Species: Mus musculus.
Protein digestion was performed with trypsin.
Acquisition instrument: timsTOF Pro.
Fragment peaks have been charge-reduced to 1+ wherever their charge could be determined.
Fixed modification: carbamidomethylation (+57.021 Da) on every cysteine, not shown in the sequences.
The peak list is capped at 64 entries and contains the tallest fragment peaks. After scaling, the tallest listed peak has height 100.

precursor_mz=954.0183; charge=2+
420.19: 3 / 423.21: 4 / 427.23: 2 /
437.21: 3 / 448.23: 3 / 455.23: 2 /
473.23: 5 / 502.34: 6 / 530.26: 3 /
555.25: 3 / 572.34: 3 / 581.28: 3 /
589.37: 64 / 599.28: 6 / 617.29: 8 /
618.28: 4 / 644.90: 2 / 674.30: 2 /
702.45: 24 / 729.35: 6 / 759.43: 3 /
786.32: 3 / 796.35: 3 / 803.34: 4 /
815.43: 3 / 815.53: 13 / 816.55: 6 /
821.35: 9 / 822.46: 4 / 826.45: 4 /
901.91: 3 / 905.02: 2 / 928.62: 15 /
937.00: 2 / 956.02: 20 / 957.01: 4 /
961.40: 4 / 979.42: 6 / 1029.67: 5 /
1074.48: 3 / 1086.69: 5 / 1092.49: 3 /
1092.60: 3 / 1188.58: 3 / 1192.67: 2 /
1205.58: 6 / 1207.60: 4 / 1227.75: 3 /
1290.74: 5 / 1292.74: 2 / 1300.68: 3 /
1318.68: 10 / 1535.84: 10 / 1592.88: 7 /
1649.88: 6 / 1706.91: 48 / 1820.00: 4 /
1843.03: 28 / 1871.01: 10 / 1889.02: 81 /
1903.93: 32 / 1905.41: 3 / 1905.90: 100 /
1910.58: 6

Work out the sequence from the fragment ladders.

For the precursor at m/z 954.0183 in charge state 2+, the neutral mass is 1906.022 Da.

y fragments, read from the C-terminus, starting with one water and one proton (19.018):
y 502.34: +483.32 = a gap, not read here
y 589.37: +87.03 = S
y 702.45: +113.08 = L/I
y 815.53: +113.08 = L/I
y 928.62: +113.09 = L/I
y 1029.67: +101.05 = T
y 1086.69: +57.02 = G
y 1290.74: +204.05 = a gap, perhaps G + M(+15.99)
y 1535.84: +245.10 = a gap, perhaps M + N
y 1592.88: +57.04 = G
y 1706.91: +114.03 = perhaps N, or G + G
y 1820.00: +113.09 = L/I
Taking the last y ion from MH+ leaves 87.03 = S

b ions in order from the N-terminus, measured from a proton (1.007):
b 473.23: +472.22 = a gap, not read here
b 530.26: +57.03 = G
b 617.29: +87.03 = S
b 674.30: +57.01 = G
b 821.35: +147.05 = M(+15.99)
b 979.42: +158.07 = a gap, perhaps A + S, or G + T
b 1092.49: +113.07 = L/I
b 1205.58: +113.09 = L/I
b 1318.68: +113.10 = L/I

b 473.23 plus y 1535.84 differs from the neutral mass plus two protons by 101.03 = T

The steps fix SL[114.03 Da]GTGSGM(ox)GTLLLS[483.32 Da], where a mass stands for residues that they leave open. I and L are not distinguished.

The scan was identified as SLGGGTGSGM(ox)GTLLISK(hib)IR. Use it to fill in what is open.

Gap 114.03 -> GG (114.043)
Gap 483.32 -> K(hib)IR (483.317)
Whole peptide: calculated 1906.019 Da, measured 1906.022.

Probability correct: 90%
Peak identities: 589.37 (y4) | 1706.91 (y17) | 702.45 (y5) | 928.62 (y7) | 815.53 (y6) | 1535.84 (y14) | 1318.68 (b15) | 821.35 (b10) | 617.29 (b8) | 1592.88 (y15) | 979.42 (b12) | 1205.58 (b14) | 599.28 (b8-H2O) | 1649.88 (y16) | 502.34 (y3) | 1029.67 (y8) | 1290.74 (y11) | 1086.69 (y9) | 473.23 (b6) | 1820.00 (y18) | 961.40 (b12-H2O) | 803.34 (b10-H2O) | 1092.49 (b13) | 572.34 (y4-NH3) | 1074.48 (b13-H2O) | 759.43 (y14-H2O²⁺) | 530.26 (b7) | 455.23 (b6-H2O) | 674.30 (b9)